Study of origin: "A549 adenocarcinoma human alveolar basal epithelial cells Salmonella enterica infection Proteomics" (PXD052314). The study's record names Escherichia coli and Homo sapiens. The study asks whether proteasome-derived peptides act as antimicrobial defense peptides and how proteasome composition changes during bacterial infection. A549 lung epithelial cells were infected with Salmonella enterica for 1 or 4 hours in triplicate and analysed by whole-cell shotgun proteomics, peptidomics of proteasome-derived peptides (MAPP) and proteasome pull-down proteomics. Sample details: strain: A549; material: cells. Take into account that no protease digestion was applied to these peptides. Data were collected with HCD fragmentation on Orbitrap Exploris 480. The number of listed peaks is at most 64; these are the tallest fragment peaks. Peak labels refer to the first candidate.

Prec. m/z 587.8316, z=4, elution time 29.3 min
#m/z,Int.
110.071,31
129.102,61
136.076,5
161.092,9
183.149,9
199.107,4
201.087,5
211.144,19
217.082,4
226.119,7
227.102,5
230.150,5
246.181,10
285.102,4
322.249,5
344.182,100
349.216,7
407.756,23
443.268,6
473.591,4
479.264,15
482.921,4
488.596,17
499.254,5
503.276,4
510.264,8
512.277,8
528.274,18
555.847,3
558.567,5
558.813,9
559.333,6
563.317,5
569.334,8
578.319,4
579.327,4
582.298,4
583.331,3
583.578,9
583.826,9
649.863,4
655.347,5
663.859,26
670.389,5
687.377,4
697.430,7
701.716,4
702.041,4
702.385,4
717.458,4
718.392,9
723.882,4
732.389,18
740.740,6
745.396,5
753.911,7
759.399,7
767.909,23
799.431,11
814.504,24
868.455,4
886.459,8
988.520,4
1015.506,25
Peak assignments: 110.071 -> imm(H); 226.119 -> b2-NH3; 246.181 -> y2; 344.182 -> internal ELT; 407.756 -> y7²⁺; 488.596 -> b13³⁺; 512.277 -> b14³⁺; 569.334 -> internal PELTK; 583.331 -> p-H2O⁴⁺; 583.578 -> p-NH3⁴⁺; 583.826 -> p-NH3⁴⁺ M+1; 655.347 -> b12-NH3²⁺; 663.859 -> b12²⁺; 697.430 -> internal PELTKK; 701.716 -> b19³⁺; 717.458 -> y6; 723.882 -> b13-NH3²⁺; 732.389 -> b13²⁺; 740.740 -> y20³⁺; 759.399 -> b14-NH3²⁺; 767.909 -> b14²⁺; 814.504 -> y7
Best match: KNSQKIDRLDGAHAPELTKKV (good)
Calculated monoisotopic mass: 2347.2972 Da
From protein: Glutaredoxin-3 (GLRX3, O76003)
Taxon: Homo sapiens
Neutral mass: 2347.297 Da
Residues whose order the peaks leave open: N2-A12, E16-K19, K20-V21